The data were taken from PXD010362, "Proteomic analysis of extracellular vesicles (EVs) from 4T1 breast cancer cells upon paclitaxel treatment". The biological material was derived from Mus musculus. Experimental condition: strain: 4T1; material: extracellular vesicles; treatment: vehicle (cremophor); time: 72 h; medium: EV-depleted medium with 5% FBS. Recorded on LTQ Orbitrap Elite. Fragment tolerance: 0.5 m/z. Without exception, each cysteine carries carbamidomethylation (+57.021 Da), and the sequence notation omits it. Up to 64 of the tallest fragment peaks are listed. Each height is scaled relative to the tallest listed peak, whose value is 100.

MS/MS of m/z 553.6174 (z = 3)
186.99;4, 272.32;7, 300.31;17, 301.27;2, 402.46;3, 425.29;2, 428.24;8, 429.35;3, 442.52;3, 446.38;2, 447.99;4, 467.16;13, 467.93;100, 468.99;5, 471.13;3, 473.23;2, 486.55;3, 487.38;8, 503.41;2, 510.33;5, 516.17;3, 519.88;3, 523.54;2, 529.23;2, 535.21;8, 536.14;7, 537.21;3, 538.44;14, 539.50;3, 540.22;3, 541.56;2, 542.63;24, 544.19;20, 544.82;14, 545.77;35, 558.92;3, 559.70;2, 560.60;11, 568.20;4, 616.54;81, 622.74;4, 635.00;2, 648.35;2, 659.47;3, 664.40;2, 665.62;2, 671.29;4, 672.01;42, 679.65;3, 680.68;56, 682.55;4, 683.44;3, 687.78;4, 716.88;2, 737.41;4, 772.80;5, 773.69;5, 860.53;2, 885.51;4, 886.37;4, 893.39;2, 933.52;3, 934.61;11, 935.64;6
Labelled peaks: 300.31 b2, 428.24 b3, 616.54 y11^2, 680.68 y12^2
Possible sequences:
- LWQPDACYKPVGKP (confident)
Precursor mass error: +1.0 ppm | Backbone bonds with an ion: 2 of 13 | Species: Mus musculus